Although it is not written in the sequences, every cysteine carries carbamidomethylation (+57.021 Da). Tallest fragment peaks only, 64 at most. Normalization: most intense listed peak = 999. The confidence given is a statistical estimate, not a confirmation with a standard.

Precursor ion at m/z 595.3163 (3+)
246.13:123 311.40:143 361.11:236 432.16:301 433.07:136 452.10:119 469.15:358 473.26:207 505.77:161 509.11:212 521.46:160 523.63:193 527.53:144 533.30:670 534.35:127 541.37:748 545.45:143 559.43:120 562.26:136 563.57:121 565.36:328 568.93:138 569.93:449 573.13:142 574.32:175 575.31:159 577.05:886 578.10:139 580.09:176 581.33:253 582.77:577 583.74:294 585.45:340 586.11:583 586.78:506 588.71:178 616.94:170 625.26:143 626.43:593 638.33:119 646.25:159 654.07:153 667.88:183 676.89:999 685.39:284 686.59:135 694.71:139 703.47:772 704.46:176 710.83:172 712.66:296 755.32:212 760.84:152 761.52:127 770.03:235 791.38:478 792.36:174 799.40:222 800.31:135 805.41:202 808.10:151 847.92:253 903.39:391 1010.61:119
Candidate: LDEHIALAFAGLTADAR
Posterior probability: 99%
Mods: none | Monoisotopic mass: 1782.9264 Da | Precursor mass error: +0.3 ppm | Explained intensity: 38% | Bonds covered: 8 of 16 | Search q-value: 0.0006 | Source protein: Proteasome subunit alpha type (KP509_01G018100, A0A8T2VEI1) | Taxon: Ceratopteris richardii | Measured neutral mass: 1782.927 Da | Order taken from the database: L1-F9
Matched peaks:
  246.13 y2
  361.11 y3
  432.16 y4
  533.30 y5
  646.25 y6
  703.47 y7
  1010.61 b9
  505.77 b9 2+
  541.37 b10 2+
  569.93 b11 2+
  626.43 b12 2+
  676.89 b13 2+
  712.66 b14 2+
  805.41 b16 2+
  685.39 y7-H2O
  534.35 y5 13C
  686.59 y7-H2O 13C
  704.46 y7 13C

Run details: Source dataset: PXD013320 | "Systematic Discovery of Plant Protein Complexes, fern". Taxonomy: Ceratopteris richardii. Sample details: run type: fraction series; material: frond extract; extract: native extract, size exclusion chromatography. The proteins underwent trypsin digestion. Instrument: Orbitrap Fusion. Expect fragment mass errors of up to 0.5 m/z.